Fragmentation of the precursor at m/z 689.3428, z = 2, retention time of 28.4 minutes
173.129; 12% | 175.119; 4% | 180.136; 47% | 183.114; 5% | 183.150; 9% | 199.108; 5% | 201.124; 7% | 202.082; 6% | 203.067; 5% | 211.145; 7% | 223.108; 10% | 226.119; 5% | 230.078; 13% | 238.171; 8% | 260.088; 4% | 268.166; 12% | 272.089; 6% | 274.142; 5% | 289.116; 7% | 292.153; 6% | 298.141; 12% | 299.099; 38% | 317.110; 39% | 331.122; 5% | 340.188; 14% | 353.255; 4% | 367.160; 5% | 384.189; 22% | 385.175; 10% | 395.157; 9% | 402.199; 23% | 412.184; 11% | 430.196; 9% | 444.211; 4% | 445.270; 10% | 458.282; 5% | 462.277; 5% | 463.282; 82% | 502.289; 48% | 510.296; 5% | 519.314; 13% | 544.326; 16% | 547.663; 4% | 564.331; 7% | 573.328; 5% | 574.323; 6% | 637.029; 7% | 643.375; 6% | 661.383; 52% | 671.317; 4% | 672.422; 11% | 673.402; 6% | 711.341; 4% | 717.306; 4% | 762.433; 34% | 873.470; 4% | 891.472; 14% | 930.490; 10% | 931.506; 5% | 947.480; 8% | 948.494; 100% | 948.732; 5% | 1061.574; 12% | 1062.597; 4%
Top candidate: GGDSIGETPTPGASK(+4) [99%]
PTMs: a SILAC label on K15; Molecular formula: C56H88[2H]4N16O24; Precursor mass error: -0.8 ppm; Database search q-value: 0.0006; Measured neutral mass: 1376.671 Da; Residues the ladder does not order: G1-D3, P11-A13, S14-K15
Ions assigned: 173.129 is int(SI-CO) | 183.114 is int(SI-H2O) | 199.108 is int(TP) | 201.124 is int(SI) | 202.082 is a3 | 203.067 is int(DS) | 226.119 is int(PGA) | 230.078 is b3 | 238.171 is y2 | 260.088 is int(GDS) | 289.116 is a4 | 299.099 is b4-H2O | 317.110 is b4 | 385.175 is int(GETP) | 402.199 is a5 | 412.184 is b5-H2O | 430.196 is b5 | 445.270 is y5-H2O | 463.282 is y5 | 564.331 is y6 | 643.375 is y7-H2O | 661.383 is y7 | 717.306 is b8 | 762.433 is y8 | 873.470 is y9-H2O | 891.472 is y9 | 930.490 is y10-H2O | 948.494 is y10 | 1061.574 is y11

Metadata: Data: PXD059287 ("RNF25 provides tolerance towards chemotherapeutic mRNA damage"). The specimen is from Homo sapiens. The sample: strain: HAP1; material: cells; dose: 5 µM; time: 4 hours; extract: diGly (ubiquitin remnant) peptide enrichment. Peptides were generated by digestion with trypsin. Instrument: Q Exactive Plus (fragmentation by HCD).